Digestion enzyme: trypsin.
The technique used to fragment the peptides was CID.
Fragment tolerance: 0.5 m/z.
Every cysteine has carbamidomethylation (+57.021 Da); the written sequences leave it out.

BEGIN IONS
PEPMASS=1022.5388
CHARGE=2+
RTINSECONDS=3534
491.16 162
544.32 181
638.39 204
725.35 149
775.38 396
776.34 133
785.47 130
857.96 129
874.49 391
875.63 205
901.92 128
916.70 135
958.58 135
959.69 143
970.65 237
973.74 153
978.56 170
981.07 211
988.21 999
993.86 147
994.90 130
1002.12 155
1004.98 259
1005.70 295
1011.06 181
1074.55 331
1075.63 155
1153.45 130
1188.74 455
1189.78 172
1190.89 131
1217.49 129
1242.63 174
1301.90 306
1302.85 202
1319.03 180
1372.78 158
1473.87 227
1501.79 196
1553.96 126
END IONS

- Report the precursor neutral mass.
  2043.063 Da. Working: subtract the proton mass 1.00728 from the m/z, then multiply by 2.

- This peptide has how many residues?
  Length: 20 residues.

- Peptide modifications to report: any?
  No, there is none to report.

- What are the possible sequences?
  AAVSLETALNSIVHFSEAGK (secure)

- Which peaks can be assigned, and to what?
    491.16 y5
  638.39 y6 +F
  775.38 y7 +H
  874.49 y8 +V
  1074.55 y10 +SI
  1188.74 y11 +N
  1301.90 y12 +L
  1372.78 y13 +A
  1473.87 y14 +T
  970.65 b10
  1553.96 b15
  725.35 b8-H2O
  776.34 y7 isotope
  875.63 y8 isotope
  1075.63 y10 isotope
  1189.78 y11 isotope
  1302.85 y12 isotope

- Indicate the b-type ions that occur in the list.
  b10 and b15.